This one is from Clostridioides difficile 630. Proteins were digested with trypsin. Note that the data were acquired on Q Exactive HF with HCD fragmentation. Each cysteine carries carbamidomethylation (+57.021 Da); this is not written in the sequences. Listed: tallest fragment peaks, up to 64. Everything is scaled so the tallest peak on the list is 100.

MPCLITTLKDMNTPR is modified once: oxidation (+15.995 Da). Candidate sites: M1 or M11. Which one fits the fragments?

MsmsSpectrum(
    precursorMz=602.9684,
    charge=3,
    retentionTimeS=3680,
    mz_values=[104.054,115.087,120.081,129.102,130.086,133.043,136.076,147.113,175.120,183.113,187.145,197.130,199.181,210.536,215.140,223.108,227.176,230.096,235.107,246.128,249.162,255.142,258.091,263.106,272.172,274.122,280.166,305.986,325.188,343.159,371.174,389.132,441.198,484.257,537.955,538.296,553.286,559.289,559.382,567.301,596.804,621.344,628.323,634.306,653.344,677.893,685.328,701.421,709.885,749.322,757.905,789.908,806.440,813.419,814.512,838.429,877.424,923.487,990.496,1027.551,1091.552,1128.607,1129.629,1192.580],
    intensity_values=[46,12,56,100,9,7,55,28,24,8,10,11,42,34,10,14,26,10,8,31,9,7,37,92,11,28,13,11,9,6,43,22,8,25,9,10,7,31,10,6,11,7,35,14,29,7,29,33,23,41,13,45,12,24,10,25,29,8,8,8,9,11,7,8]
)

The site is M11, and the peptide is written MPCLITTLKDM[+15.9949]NTPR. ion(s): y11 2+ at 653.344, y6 at 749.322 and y13 2+ at 789.908 | fits: M11 | does not fit: M1.

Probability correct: 99%
Peak annotations: 104.05: immonium M, 133.04: immonium C(cam), 175.12: y1, 255.14: y2-NH3, 272.17: y2, 371.17: int. PCL, 389.13: b3, 484.26: int. PCLI, 559.29: y14 3+, 596.80: y10 2+, 621.34: y11-CH4SO 2+, 634.31: y5, 653.34: y11 2+, 677.89: y12-CH4SO 2+, 685.33: y6-CH4SO, 709.89: y12 2+, 749.32: y6, 757.91: y13-CH4SO 2+, 789.91: y13 2+, 813.42: y7-CH4SO, 838.43: y14 2+, 877.42: y7, 990.50: y8, 1027.55: y9-CH4SO, 1091.55: y9, 1128.61: y10-CH4SO, 1192.58: y10